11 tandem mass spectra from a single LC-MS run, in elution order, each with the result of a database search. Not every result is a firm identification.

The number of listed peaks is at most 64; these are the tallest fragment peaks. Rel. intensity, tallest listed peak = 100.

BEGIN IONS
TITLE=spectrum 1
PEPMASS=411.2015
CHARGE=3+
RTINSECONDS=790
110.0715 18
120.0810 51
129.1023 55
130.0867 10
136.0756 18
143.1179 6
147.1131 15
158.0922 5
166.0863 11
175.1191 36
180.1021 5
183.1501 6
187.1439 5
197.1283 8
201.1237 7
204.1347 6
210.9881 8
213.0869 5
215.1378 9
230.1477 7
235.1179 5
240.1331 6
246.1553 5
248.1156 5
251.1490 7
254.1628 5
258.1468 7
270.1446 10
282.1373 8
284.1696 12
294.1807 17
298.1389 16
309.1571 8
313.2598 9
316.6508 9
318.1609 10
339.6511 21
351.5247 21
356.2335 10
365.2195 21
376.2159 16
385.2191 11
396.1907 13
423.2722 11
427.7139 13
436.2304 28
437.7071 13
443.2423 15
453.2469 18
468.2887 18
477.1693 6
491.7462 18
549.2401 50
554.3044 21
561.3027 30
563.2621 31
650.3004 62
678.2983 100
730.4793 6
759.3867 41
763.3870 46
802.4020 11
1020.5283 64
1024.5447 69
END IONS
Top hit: DGDRPHLM[Oxidation]KF (fairly confident)
Monoisotopic mass: 1230.5815 Da
Share of listed intensity explained: 26%
Cleavages seen: 4 of 9
Order not shown by the fragments: D1-H6
Marked peaks:
166.0863 → y1
294.1807 → y2
554.3044 → y4
678.2983 → b6
339.6511 → b6²⁺
396.1907 → b7²⁺
650.3004 → a6
110.0715 → H immonium
120.0810 → F immonium

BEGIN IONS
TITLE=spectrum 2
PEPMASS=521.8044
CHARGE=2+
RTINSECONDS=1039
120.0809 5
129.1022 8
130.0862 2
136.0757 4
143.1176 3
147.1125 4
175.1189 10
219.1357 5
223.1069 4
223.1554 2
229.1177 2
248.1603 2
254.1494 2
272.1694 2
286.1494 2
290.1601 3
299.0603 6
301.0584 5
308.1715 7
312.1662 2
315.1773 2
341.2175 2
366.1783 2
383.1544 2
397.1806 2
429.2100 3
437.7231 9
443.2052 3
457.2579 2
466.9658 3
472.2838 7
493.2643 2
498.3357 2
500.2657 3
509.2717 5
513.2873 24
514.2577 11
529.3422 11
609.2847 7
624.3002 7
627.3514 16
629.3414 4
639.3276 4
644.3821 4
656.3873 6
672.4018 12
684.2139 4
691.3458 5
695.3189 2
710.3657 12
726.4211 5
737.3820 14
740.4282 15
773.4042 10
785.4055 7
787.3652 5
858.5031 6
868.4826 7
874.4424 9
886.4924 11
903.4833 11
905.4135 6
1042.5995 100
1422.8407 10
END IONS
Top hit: RIEDLIQR (confident)
Monoisotopic mass: 1041.5931 Da
Share of listed intensity explained: 47%
Cleavages seen: 7 of 7
Order not shown by the fragments: none
Marked peaks:
175.1189 → y1
529.3422 → y4
644.3821 → y5
773.4042 → y6
886.4924 → y7
514.2577 → b4
627.3514 → b5
740.4282 → b6
868.4826 → b7
286.1494 → y2-NH3
513.2873 → parent-NH3²⁺
1042.5995 → parent

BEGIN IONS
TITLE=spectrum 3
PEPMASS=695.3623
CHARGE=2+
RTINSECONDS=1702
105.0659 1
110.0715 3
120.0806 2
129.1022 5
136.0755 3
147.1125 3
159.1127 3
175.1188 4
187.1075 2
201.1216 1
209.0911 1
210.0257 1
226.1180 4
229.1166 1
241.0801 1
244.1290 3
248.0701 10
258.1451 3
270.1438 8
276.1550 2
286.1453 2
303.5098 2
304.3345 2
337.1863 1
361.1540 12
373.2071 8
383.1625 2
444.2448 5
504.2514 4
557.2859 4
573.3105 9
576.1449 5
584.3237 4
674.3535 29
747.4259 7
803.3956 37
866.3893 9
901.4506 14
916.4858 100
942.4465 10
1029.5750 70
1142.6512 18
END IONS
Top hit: SC[Carbamidomethyl]LILETGVNQR (confident)
Monoisotopic mass: 1388.7082 Da
Share of listed intensity explained: 70%
Cleavages seen: 7 of 11
Order not shown by the fragments: S1-C2, G8-Q11
Marked peaks:
175.1188 → y1
573.3105 → y5
674.3535 → y6
803.3956 → y7
916.4858 → y8
1029.5750 → y9
1142.6512 → y10
248.0701 → b2
361.1540 → b3
258.1451 → internal TGV

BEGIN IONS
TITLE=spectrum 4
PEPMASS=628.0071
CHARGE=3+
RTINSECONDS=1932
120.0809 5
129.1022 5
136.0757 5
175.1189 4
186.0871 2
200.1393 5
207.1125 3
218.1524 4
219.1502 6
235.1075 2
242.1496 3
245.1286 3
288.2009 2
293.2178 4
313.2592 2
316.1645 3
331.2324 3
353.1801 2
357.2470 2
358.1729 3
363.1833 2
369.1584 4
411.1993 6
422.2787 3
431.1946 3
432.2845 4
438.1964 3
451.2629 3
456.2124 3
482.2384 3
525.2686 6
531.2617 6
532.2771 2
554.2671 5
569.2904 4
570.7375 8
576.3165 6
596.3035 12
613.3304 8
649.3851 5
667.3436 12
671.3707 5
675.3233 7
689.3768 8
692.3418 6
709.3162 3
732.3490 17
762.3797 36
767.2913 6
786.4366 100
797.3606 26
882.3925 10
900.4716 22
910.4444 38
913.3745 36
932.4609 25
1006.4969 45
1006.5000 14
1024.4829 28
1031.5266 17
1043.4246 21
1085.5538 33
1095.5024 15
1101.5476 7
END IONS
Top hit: LAANTAAALGGANPEQTLAK (fairly confident)
Monoisotopic mass: 1880.9956 Da
Share of listed intensity explained: 34%
Cleavages seen: 8 of 19
Order not shown by the fragments: L1-A7, A8-L9, G10-A12, E15-Q16, A19-K20
Marked peaks:
218.1524 → y2
331.2324 → y3
432.2845 → y4
689.3768 → y6
786.4366 → y7
900.4716 → y8
1085.5538 → y11
613.3304 → b7
129.1022 → y1-H2O
200.1393 → y2-H2O
671.3707 → y6-H2O
353.1801 → b4-NH3
525.2686 → b6-NH3
596.3035 → b7-NH3
667.3436 → b8-NH3
186.0871 → internal GGA
242.1496 → internal ALG
358.1729 → internal AANT
569.2904 → internal PEQTL

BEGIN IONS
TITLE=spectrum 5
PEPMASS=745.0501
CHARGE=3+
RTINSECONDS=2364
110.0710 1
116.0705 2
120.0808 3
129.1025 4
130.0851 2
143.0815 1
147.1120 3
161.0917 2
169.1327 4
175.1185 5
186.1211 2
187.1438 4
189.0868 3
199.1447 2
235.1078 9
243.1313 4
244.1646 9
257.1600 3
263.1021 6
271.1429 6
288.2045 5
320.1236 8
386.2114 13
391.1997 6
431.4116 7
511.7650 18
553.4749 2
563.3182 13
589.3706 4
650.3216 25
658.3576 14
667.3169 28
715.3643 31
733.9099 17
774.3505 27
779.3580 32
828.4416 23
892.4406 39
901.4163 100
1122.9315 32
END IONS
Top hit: STPVSDGKQGVATLLETTGM[Oxidation]PK (fairly confident)
Monoisotopic mass: 2232.1308 Da
Share of listed intensity explained: 34%
Cleavages seen: 7 of 21
Order not shown by the fragments: S1-T2, P3-L14, T17-G19
Marked peaks:
147.1120 → y1
244.1646 → y2
391.1997 → y3
650.3216 → y6
779.3580 → y7
892.4406 → y8
189.0868 → b2
129.1025 → y1-H2O
130.0851 → y1-NH3
715.3643 → y7-CH4SO
828.4416 → y8-CH4SO
161.0917 → a2

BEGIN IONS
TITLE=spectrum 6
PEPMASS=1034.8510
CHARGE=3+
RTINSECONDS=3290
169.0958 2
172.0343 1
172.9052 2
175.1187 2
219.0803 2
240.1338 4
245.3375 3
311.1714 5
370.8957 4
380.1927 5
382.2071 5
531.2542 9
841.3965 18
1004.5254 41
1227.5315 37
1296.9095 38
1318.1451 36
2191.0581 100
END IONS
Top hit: APAAASPFGAAPAASPFGSSTGGAVGGGAGASPFKR (tentative)
Marked peaks:
175.1187 → y1
1004.5254 → y11
169.0958 → b2
240.1338 → b3
311.1714 → b4
382.2071 → b5

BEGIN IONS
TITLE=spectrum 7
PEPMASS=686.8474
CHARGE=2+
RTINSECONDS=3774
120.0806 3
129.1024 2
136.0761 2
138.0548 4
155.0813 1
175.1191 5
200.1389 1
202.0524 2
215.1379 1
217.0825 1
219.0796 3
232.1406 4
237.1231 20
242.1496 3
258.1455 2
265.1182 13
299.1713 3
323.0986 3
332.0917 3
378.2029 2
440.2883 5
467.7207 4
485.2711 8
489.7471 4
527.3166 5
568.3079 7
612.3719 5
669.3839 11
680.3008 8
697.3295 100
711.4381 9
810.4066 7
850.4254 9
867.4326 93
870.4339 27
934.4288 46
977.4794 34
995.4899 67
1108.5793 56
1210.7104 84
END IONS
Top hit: TYLQGLPYFDR (confident)
Monoisotopic mass: 1371.6823 Da
Share of listed intensity explained: 62%
Cleavages seen: 6 of 10
Order not shown by the fragments: T1-Y2, P7-D10
Marked peaks:
175.1191 → y1
697.3295 → y5
810.4066 → y6
867.4326 → y7
995.4899 → y8
1108.5793 → y9
265.1182 → b2
378.2029 → b3
680.3008 → y5-NH3
977.4794 → y8-H2O
237.1231 → a2
242.1496 → internal LQ
299.1713 → internal LQG
120.0806 → F immonium
136.0761 → Y immonium

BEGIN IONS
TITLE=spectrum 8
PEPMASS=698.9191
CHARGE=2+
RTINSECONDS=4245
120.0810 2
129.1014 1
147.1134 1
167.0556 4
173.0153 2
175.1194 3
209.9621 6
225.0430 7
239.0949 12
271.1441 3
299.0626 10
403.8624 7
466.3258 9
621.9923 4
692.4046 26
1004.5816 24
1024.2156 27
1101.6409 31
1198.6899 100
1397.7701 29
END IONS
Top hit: VVPPAQLLVFSAR (fairly confident)
Monoisotopic mass: 1395.8238 Da
Share of listed intensity explained: 61%
Cleavages seen: 5 of 12
Order not shown by the fragments: A5-L7, L8-A12
Marked peaks:
175.1194 → y1
692.4046 → y6
1004.5816 → y9
1101.6409 → y10
1198.6899 → y11
120.0810 → F immonium

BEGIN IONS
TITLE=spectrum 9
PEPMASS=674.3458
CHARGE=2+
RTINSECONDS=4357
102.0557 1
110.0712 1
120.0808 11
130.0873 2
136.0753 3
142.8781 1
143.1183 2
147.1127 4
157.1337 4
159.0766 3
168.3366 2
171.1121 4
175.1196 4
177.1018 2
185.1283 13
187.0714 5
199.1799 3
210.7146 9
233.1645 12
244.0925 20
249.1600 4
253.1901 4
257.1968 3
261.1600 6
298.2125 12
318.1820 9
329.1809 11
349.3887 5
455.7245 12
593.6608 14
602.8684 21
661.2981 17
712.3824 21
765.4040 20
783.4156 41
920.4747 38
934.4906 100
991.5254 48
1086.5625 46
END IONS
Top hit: DAGLASMEEAILK (fairly confident)
Monoisotopic mass: 1346.6752 Da
Share of listed intensity explained: 18%
Cleavages seen: 4 of 12
Order not shown by the fragments: D1-A2, L4-A5, S6-L12
Marked peaks:
147.1127 → y1
920.4747 → y8
187.0714 → b2
244.0925 → b3
130.0873 → y1-NH3
159.0766 → a2
298.2125 → internal AIL
329.1809 → internal GLAS
102.0557 → E immonium

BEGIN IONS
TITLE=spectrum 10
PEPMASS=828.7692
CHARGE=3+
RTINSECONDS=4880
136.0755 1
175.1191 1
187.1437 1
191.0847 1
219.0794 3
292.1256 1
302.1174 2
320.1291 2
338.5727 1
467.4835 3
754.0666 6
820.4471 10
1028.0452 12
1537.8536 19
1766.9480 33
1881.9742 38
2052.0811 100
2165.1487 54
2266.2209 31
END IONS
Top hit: M[Oxidation]ATLGLDQTPEEFVAGLAPPVRR (fairly confident)
Monoisotopic mass: 2483.2842 Da
Share of listed intensity explained: 89%
Cleavages seen: 7 of 22
Order not shown by the fragments: M1-A2, G5-L6, Q8-T9, P10-R22
Marked peaks:
175.1191 → y1
1537.8536 → y14
1766.9480 → y16
1881.9742 → y17
2052.0811 → y19
2165.1487 → y20
2266.2209 → y21
219.0794 → b2
320.1291 → b3
302.1174 → b3-H2O
191.0847 → a2

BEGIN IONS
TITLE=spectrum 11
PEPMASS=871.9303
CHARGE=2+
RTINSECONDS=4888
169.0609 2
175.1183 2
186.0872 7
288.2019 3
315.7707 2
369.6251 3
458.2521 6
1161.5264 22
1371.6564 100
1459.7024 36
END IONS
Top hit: GQVSPLTEYYFWPR (fairly confident)
Monoisotopic mass: 1741.8464 Da
Share of listed intensity explained: 76%
Cleavages seen: 5 of 13
Order not shown by the fragments: G1-Q2, V3-S4, P5-L6, T7-F11, W12-P13
Marked peaks:
175.1183 → y1
458.2521 → y3
1161.5264 → y8
1371.6564 → y10
186.0872 → b2
169.0609 → b2-NH3

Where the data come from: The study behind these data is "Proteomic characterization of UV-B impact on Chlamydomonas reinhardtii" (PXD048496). The sample derives from Chlamydomonas reinhardtii. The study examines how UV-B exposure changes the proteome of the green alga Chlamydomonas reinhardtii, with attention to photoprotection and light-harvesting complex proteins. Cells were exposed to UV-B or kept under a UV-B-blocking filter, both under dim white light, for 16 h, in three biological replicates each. Experimental condition: material: cells, membrane-enriched pellet; treatment: control (UV-B blocked); time: 16 h; medium: High Salt Medium. Proteolysis: trypsin. Measured on Q Exactive HF.